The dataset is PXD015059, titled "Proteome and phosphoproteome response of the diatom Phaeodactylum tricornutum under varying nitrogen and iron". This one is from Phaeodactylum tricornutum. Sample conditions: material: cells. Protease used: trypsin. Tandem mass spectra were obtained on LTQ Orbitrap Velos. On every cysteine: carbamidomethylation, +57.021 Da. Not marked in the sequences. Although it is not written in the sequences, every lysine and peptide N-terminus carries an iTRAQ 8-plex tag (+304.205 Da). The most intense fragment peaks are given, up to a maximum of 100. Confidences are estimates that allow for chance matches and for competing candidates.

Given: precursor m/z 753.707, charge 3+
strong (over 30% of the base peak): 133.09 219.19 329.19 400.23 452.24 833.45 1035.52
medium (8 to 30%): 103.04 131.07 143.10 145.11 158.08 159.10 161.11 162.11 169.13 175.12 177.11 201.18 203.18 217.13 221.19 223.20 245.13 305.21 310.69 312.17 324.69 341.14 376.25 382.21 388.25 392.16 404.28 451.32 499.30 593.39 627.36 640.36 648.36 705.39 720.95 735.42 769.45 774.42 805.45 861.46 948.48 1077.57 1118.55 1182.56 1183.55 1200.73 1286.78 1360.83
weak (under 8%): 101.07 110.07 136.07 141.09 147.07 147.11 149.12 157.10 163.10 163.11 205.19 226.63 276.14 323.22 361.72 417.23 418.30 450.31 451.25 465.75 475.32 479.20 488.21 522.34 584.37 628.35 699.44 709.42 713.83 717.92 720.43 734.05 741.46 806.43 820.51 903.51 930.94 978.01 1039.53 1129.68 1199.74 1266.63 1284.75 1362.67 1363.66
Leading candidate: M(+15.99)PVGQPFM(+15.99)SSSFQVAPGR (secure)
Modifications: oxidation on M1 and oxidation on M8; Bonds covered: 14 of 17; Protein: GH16 domain-containing protein (PTTT1_LOCUS49510, A0A8J9X6W1); Precursor neutral mass: 2258.099 Da
Fragment ions:
imm(Q) 101.07
y1 175.12
y3-NH3 312.17
y3 329.19
internal PVGQ 382.21
internal PFM(+15.99) 392.16
y4 400.23
b1 452.24
internal PFM(+15.99)S 479.20
y5 499.30
b3-CH4SO 584.37
y6 627.36
b3 648.36
b4 705.39
b5-CH4SO 769.45
y7 774.42
a5 805.45
b5 833.45
y8 861.46
y9 948.48
y10 1035.52
b7 1077.57
y11-CH4SO 1118.55
y11 1182.56